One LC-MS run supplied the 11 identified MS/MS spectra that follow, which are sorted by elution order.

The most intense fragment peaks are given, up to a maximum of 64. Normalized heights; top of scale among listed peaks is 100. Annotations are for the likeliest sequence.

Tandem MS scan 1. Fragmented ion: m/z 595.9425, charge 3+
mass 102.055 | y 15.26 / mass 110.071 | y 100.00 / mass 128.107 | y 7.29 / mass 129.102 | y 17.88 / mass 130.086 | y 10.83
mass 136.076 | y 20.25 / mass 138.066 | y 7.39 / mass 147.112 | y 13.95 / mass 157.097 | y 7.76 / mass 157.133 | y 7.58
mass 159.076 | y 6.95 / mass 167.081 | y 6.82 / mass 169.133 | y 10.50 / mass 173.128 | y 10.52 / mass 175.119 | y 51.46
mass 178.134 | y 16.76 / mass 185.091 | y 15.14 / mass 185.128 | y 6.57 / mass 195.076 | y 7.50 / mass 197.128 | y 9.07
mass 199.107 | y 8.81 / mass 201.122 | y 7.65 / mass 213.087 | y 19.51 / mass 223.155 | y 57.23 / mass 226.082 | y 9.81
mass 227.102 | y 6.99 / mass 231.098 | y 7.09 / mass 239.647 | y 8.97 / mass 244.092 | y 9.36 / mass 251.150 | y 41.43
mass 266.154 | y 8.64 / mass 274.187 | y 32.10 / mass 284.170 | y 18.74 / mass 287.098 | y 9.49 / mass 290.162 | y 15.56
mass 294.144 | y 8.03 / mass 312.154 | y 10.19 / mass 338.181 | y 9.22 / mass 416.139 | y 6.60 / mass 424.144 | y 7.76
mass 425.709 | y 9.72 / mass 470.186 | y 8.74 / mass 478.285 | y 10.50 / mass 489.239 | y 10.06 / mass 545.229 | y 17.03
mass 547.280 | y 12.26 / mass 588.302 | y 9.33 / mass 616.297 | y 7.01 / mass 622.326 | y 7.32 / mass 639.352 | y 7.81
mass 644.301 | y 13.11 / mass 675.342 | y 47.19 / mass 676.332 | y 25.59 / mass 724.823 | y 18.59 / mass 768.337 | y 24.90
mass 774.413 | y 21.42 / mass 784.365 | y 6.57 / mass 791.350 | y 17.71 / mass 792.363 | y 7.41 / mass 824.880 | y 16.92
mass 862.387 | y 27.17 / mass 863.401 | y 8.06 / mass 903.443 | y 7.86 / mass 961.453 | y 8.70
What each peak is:
ion	m/z
E immonium	102.06
H immonium	110.07
y1	175.12
a2	223.16
y3(2+)	239.65
b2	251.15
b3	338.18
y6(2+)	425.71
y3	478.29
y11(2+)	724.82
y12(2+)	768.34
y13(2+)	824.88
Peptide candidates:
1. HLSPEQEDEQDFRR (90%)
Formula: C74H112N24O28 | Error: -1.2 ppm | Intensity explained: 36% | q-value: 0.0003

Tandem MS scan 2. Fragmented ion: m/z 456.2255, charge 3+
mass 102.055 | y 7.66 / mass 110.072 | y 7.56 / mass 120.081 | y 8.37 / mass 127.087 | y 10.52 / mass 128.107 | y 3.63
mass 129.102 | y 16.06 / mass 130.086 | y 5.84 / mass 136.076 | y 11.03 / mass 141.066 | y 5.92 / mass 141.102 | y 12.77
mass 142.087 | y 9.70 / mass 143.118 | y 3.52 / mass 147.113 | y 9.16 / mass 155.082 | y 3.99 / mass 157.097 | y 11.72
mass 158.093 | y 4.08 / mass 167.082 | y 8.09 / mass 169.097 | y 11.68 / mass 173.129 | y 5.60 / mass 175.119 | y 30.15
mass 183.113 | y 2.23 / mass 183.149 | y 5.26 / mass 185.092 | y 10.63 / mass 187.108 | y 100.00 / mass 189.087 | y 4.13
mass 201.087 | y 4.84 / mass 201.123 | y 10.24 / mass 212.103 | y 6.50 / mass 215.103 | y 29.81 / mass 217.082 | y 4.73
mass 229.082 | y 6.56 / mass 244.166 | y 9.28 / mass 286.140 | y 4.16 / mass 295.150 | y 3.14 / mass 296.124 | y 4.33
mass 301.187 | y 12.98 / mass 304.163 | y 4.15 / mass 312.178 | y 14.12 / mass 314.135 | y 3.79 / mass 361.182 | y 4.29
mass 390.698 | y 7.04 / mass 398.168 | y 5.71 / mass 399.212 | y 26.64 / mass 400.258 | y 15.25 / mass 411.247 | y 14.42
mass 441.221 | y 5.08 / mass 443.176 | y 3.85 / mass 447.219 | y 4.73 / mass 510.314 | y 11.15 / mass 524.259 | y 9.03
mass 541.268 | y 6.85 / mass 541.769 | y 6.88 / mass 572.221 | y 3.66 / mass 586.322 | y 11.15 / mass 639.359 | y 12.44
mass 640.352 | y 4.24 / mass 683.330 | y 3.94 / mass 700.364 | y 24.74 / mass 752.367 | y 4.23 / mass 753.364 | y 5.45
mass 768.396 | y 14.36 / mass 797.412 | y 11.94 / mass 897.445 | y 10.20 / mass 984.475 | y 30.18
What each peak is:
ion	m/z
E immonium	102.06
H immonium	110.07
int(AP-CO)	141.10
int(PS-CO)	157.10
y1-NH3	158.09
int(PS-H2O)	167.08
int(AP)	169.10
y1	175.12
int(PS)	185.09
a2	187.11
int(SE-CO)	189.09
b2	215.10
int(SE)	217.08
b3	286.14
y2-NH3	295.15
int(PSE-H2O)	296.12
y2	312.18
int(PSE)	314.14
y9(3+)	361.18
y3	411.25
int(PSEE)	443.18
y4	510.31
y9(2+)	541.27
y9(2+) M+1	541.77
int(PSEEE)	572.22
y5	639.36
y6	768.40
y7	897.45
y8	984.48
Peptide candidates:
1. DVAPSEEEVVHR (99%)
Formula: C57H91N17O22 | Error: +1.6 ppm | Intensity explained: 57% | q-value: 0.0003
Likely interfering peptide: LPNADVGPK, 2+, precursor 455.75. Ions: y1 147.11, y2 244.17, y3 301.19, y4 400.26, y6 586.32, y7 700.36, y8 797.41

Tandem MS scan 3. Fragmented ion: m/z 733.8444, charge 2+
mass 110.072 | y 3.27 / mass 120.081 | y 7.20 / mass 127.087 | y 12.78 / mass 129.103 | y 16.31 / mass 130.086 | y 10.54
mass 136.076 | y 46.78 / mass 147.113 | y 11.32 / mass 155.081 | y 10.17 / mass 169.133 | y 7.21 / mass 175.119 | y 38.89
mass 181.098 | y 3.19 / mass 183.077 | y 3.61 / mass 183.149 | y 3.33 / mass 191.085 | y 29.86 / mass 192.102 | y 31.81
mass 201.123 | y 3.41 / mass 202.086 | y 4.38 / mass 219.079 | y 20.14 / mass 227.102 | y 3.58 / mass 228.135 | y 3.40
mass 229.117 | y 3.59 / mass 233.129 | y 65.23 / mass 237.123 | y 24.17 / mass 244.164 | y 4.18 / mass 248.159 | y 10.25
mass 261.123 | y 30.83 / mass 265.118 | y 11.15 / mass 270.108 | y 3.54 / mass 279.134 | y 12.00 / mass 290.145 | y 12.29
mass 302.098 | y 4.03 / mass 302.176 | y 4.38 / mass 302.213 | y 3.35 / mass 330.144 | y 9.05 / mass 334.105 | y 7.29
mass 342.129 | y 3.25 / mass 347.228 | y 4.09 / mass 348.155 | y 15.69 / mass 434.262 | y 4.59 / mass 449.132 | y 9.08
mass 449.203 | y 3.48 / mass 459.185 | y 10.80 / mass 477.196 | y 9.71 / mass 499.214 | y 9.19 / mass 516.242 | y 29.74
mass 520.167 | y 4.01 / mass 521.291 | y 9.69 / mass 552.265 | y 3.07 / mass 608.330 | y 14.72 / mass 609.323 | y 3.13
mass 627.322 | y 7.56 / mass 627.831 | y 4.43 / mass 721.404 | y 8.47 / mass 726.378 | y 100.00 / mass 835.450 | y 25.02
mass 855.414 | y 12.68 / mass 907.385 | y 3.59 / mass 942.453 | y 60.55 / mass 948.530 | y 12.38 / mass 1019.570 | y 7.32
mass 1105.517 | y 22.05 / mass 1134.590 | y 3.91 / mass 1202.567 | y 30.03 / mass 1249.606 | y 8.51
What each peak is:
ion	m/z
Y immonium	136.08
y1	175.12
int(EP)	227.10
int(PY-CO)	233.13
a2	237.12
int(PY)	261.12
b2	265.12
y2	290.15
int(PYS-H2O)	330.14
int(PED)	342.13
int(PYS)	348.16
int(TPYS)	449.20
int(PYSE)	477.20
y4-NH3	499.21
y4	516.24
int(PLPED)	552.27
y6	726.38
y7	855.41
y8	942.45
y9	1105.52
y10	1202.57
Peptide candidates:
1. YTPYSEPLPEDR (99%)
Formula: C66H95N15O23 | Error: +1.2 ppm | Intensity explained: 59% | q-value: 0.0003

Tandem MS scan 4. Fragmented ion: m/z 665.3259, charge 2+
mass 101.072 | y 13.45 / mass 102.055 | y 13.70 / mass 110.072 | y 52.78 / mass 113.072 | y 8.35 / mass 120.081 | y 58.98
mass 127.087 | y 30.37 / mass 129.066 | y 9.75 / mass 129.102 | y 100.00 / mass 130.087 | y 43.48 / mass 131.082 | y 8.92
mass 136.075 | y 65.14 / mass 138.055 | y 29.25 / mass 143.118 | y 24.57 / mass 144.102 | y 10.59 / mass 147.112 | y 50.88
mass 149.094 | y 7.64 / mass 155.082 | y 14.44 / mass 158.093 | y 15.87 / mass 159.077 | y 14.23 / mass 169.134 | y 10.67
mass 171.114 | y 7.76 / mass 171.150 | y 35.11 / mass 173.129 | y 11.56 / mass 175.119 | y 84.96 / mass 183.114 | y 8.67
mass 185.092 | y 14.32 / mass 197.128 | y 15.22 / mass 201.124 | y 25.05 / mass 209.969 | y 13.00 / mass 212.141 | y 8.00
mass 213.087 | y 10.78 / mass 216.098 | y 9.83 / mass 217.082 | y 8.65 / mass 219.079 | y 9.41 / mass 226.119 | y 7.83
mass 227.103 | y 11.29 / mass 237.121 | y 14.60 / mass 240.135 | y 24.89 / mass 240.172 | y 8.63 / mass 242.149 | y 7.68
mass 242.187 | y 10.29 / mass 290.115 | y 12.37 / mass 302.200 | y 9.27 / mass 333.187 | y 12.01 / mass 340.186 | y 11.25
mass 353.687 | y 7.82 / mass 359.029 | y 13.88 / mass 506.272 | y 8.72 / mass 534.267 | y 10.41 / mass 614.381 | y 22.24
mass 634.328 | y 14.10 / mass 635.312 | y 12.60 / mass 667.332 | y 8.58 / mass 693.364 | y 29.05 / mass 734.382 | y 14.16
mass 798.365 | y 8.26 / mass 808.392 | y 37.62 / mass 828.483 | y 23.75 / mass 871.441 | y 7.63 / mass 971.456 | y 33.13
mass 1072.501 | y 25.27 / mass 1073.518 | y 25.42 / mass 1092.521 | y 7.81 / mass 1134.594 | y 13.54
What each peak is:
ion	m/z
F immonium	120.08
a2	131.08
Y immonium	136.08
y1-NH3	158.09
b2	159.08
y1	175.12
b3-H2O	240.14
y3	333.19
y6	693.36
y7	808.39
y8	971.46
y9	1072.50
Peptide candidates:
1. GTVTYDNFVASR (99%)
Formula: C58H88N16O20 | Error: +0.9 ppm | Intensity explained: 32% | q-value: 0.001

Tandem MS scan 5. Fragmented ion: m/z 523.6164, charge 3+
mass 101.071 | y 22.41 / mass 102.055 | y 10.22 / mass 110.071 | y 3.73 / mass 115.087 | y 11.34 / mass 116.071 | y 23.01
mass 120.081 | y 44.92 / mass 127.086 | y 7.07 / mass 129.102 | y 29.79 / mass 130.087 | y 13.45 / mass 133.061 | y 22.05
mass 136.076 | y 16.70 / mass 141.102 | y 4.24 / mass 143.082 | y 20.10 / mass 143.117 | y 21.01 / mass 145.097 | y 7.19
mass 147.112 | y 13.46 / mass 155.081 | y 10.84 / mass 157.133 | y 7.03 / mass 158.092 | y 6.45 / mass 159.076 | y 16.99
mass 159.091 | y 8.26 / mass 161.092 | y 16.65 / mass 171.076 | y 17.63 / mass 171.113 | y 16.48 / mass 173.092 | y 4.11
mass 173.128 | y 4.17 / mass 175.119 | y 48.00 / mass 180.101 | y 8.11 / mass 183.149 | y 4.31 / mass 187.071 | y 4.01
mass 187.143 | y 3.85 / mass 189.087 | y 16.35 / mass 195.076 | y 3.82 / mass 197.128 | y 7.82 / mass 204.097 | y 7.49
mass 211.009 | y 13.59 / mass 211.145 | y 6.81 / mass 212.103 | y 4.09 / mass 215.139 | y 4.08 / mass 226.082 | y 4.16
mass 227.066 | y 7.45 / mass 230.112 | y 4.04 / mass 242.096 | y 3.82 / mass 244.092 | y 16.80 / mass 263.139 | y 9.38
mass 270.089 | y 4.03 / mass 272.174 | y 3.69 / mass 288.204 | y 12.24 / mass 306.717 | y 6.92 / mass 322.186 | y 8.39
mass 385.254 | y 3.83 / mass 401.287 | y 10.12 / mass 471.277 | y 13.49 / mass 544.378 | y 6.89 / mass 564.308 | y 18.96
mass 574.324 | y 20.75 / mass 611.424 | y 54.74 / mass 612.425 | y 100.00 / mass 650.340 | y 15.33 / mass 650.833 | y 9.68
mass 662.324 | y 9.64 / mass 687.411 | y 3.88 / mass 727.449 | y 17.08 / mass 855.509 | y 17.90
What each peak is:
ion	m/z
E immonium	102.06
a2	143.12
y1-NH3	158.09
b2	171.11
y1	175.12
y8(2+)	471.28
y10(2+)	564.31
y12(2+)	650.34
Peptide candidates:
1. VAVGDGEPIESALRR (90%)
Formula: C66H113N21O23 | Error: -2.8 ppm | Intensity explained: 17% | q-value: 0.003

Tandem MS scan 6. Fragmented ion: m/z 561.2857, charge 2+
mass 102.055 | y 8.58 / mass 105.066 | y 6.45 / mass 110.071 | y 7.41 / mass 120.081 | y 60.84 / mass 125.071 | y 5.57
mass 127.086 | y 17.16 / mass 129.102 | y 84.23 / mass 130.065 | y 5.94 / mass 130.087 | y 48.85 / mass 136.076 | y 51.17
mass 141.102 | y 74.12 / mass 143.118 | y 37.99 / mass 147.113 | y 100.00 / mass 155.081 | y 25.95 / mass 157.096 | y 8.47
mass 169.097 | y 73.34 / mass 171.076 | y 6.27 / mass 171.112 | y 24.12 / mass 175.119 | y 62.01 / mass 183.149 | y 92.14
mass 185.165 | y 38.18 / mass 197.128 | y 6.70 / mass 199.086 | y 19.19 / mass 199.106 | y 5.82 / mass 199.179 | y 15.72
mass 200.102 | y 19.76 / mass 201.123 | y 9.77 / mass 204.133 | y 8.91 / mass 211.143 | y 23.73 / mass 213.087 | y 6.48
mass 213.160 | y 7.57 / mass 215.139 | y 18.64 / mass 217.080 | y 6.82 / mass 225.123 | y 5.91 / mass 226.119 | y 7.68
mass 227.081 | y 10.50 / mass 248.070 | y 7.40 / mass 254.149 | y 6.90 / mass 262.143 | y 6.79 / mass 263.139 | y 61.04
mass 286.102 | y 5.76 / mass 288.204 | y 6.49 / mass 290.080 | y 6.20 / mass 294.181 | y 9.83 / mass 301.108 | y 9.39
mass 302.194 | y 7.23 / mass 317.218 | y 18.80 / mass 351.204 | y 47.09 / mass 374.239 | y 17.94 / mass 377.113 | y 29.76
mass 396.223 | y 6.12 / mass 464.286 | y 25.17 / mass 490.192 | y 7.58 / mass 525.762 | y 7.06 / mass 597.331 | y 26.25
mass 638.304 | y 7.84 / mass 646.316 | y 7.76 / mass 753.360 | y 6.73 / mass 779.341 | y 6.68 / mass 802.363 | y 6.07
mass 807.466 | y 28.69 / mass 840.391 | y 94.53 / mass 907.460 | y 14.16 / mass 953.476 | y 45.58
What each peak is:
ion	m/z
E immonium	102.06
F immonium	120.08
y1-H2O	129.10
y1-NH3	130.09
a2	141.10
y1	147.11
b2	169.10
y2	294.18
y3	351.20
int(SC(cam)E)	377.11
y4	464.29
y9(2+)	525.76
y6	753.36
y7	840.39
y8	953.48
Peptide candidates:
1. APISC(cam)EIGFK (99%)
Formula: C50H80N12O15S | Error: -1.6 ppm | Intensity explained: 46% | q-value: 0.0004

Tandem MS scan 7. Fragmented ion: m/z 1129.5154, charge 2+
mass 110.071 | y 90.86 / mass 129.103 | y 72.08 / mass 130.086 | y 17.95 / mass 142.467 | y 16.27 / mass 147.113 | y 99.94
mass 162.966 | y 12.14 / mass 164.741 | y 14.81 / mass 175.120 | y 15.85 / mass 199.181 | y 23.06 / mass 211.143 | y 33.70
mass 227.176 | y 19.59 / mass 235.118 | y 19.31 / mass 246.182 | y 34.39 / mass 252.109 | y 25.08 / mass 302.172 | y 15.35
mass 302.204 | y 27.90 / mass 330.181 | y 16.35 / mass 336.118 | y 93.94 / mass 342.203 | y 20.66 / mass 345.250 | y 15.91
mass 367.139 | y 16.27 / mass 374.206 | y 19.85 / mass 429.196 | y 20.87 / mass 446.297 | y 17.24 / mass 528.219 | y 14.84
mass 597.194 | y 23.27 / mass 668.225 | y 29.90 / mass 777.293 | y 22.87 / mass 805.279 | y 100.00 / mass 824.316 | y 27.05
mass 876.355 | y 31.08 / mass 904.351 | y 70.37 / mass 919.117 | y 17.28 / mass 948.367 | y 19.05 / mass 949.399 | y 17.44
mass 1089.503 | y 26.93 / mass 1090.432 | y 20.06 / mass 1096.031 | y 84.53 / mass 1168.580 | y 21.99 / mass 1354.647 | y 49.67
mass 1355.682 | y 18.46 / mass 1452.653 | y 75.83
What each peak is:
ion	m/z
H immonium	110.07
y1-H2O	129.10
y1-NH3	130.09
y1	147.11
y2	246.18
b2	252.11
y3	345.25
b3	367.14
y4	446.30
b5	597.19
b6	668.23
a7	777.29
b7	805.28
b16-H2O(2+)	824.32
a8	876.36
b8	904.35
b18-H2O(2+)	948.37
b9	1090.43
y12	1168.58
y13	1354.65
Peptide candidates:
1. HNDDDAHVWSSEAGGSFTVVK (90%)
Formula: C97H140N28O35 | Error: +5.6 ppm | Intensity explained: 56% | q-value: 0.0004

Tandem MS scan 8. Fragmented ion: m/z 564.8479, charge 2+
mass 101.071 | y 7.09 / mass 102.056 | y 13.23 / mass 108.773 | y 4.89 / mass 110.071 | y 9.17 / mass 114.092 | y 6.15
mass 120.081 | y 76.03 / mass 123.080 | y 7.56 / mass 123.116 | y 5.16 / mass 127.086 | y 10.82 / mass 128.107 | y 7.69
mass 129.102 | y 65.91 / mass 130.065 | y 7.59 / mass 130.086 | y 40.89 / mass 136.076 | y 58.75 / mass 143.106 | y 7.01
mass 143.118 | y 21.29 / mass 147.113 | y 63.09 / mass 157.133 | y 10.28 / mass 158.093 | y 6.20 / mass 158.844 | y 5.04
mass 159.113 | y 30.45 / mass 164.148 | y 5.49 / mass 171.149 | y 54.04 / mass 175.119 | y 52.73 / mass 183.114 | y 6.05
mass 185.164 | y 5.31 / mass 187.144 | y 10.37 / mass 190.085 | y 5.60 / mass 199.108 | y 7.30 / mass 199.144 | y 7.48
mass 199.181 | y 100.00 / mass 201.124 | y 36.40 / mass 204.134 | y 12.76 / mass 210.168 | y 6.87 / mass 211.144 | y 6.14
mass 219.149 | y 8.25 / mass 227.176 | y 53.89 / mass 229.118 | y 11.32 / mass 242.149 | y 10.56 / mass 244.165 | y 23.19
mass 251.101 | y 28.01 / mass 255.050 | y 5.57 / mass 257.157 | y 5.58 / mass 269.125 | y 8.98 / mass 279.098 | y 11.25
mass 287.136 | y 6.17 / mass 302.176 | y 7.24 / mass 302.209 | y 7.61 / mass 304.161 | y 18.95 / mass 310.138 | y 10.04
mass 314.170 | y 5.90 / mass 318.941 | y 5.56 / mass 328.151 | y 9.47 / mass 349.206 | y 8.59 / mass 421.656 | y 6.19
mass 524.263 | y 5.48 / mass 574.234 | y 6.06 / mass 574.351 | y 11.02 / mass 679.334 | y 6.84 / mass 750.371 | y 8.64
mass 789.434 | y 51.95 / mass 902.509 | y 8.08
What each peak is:
ion	m/z
E immonium	102.06
y1-H2O	129.10
y1-NH3	130.09
y1	147.11
a2	199.18
b2	227.18
int(PTE-H2O)	310.14
int(PTE)	328.15
y3	349.21
y7	789.43
y8	902.51
Peptide candidates:
1. LIIPTELTTK (90%)
Formula: C52H93N11O16 | Error: +0.9 ppm | Intensity explained: 38% | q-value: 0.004

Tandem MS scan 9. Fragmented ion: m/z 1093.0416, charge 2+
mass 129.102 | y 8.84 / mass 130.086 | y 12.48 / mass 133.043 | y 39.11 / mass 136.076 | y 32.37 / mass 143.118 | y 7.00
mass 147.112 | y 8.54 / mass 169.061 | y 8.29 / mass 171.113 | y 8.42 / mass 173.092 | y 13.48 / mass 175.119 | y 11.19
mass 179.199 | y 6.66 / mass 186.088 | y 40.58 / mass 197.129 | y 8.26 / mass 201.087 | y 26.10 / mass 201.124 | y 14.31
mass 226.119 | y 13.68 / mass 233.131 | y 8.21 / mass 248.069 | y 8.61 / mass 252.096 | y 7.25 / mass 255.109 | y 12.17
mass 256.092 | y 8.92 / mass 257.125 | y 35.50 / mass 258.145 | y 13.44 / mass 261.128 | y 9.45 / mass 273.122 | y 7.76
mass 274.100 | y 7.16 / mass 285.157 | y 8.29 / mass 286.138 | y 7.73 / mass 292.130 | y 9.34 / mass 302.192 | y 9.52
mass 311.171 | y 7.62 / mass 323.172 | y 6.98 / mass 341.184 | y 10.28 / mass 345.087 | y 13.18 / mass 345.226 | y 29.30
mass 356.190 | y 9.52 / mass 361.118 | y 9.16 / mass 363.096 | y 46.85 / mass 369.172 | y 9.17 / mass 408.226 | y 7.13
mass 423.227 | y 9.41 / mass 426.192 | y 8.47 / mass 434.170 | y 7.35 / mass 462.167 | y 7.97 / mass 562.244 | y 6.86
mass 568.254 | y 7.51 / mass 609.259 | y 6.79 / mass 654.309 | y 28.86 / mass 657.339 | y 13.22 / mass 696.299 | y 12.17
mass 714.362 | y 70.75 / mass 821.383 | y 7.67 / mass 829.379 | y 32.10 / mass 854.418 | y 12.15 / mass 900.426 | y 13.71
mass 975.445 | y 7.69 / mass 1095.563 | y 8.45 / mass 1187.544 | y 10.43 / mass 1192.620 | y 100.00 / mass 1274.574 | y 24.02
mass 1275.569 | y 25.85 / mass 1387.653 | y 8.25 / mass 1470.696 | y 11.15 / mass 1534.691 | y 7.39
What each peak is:
ion	m/z
y1-H2O	129.10
y1-NH3	130.09
Y immonium	136.08
y1	147.11
b2-NH3	169.06
b2	186.09
int(PAG)	226.12
b3-H2O	255.11
b3-NH3	256.09
y2-NH3	258.15
b3	273.12
b4-NH3	369.17
b5-NH3	426.19
y5	654.31
y7	854.42
b10-H2O	975.45
y10	1095.56
y11	1192.62
Peptide candidates:
1. QGSIGSNSYVPAGLSLSEYQK (90%)
Formula: C95H149N25O34 | Error: -0.6 ppm | Intensity explained: 34% | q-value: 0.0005

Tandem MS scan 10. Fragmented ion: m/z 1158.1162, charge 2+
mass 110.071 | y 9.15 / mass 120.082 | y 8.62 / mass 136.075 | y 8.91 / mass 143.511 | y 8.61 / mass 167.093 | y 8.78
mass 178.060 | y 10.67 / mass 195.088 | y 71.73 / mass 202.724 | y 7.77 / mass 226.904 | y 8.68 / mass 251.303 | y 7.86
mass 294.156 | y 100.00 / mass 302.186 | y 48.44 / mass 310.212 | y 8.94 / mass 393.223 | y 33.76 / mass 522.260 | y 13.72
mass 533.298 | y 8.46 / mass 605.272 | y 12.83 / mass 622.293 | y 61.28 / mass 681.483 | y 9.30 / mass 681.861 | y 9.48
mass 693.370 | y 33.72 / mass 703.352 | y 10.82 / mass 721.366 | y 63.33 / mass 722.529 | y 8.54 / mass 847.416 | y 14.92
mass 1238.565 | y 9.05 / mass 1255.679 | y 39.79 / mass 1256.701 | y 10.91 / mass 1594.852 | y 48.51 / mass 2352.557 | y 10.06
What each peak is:
ion	m/z
H immonium	110.07
a2	167.09
b2	195.09
b3	294.16
int(PLV)	310.21
b4	393.22
y5	533.30
b6-NH3	605.27
b6	622.29
a7	693.37
b7-H2O	703.35
b7	721.37
y8	847.42
y12	1255.68
y15	1594.85
Peptide candidates:
1. GHVVDNVPEIPLVVENAVESAK (90%)
Formula: C102H167N27O34 | Error: +0.4 ppm | Intensity explained: 74% | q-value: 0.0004

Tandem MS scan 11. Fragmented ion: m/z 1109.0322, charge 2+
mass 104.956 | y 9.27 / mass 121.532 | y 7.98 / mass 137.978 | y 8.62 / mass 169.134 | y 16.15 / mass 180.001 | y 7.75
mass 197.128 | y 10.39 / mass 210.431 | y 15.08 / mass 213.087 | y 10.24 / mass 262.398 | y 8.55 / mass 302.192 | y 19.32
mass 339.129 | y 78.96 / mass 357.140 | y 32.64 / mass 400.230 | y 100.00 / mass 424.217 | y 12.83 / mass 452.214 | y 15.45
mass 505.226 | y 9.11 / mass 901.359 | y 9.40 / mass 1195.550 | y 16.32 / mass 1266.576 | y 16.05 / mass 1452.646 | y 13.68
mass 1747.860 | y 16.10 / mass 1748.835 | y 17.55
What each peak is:
ion	m/z
int(PV-CO)	169.13
int(PV)	197.13
b2	213.09
b4-H2O	339.13
b4	357.14
y3	400.23
b5-H2O	452.21
y9	1195.55
y10	1266.58
y12	1452.65
Peptide candidates:
1. DPGSIPVVADAPWFYSDPQR (90%)
Formula: C102H145N25O31 | Error: -1.8 ppm | Intensity explained: 69% | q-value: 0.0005

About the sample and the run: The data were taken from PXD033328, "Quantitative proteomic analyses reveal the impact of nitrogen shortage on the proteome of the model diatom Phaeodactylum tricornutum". Source species: Phaeodactylum tricornutum. Experimental condition: strain: Pt1 CCMP2561; material: cells; time: 7 days. The protein sample was treated with trypsin for digestion. Instrument: Q Exactive HF, HCD.